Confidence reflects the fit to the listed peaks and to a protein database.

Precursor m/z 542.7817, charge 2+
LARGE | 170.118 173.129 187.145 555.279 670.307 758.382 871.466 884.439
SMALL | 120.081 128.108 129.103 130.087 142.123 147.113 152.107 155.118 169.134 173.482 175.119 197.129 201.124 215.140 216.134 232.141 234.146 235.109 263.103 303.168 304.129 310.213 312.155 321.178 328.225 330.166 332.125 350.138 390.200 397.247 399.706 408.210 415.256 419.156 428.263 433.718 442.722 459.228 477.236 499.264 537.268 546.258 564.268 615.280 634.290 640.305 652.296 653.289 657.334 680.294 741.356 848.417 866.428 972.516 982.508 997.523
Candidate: SLK(hib)DFSSSK
Assignment confidence: very likely, 90%
Elemental formula: C47H77N11O18
Precursor error: +3.7 ppm
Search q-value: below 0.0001
From protein: Syntaxin-binding protein 1 (Stxbp1, O08599)
Neutral mass: 1083.549 Da
Order not fixed by the main ion series: none
Fragment annotation: y1 +K = 147.11 | y2 +S = 234.15 | y3 +S = 321.18 | y4 +S = 408.21 | y5 +F = 555.28 | y6 +D = 670.31 | y7 +K(hib) = 884.44 | y7++ = 442.72 | y8 +L = 997.52 | y8++ = 499.26 | b2 +SL = 201.12 | b3 +K(hib) = 415.26 | y1-H2O = 129.10 | y1-NH3 = 130.09 | y2-H2O = 216.13 | y3-H2O = 303.17 | y4-H2O = 390.20 | y5-H2O = 537.27 | y6-H2O = 652.30 | y7-H2O = 866.43 | y7-H2O++ = 433.72 | b3-H2O = 397.25 | a2 = 173.13 | int FS = 235.11 | int DF = 263.10 | int LK(hib) = 328.23 | int K(hib)D = 330.17 | int DFS-H2O = 332.13 | int DFS = 350.14 | int K(hib)DF = 477.24 | int K(hib)DFS = 564.27 | immonium F = 120.08

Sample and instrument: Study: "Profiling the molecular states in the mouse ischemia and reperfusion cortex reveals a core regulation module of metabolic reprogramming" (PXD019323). The sample was sourced from Mus musculus. Digested with trypsin. The measurements used Q Exactive Plus as the mass spectrometer and HCD for fragmentation.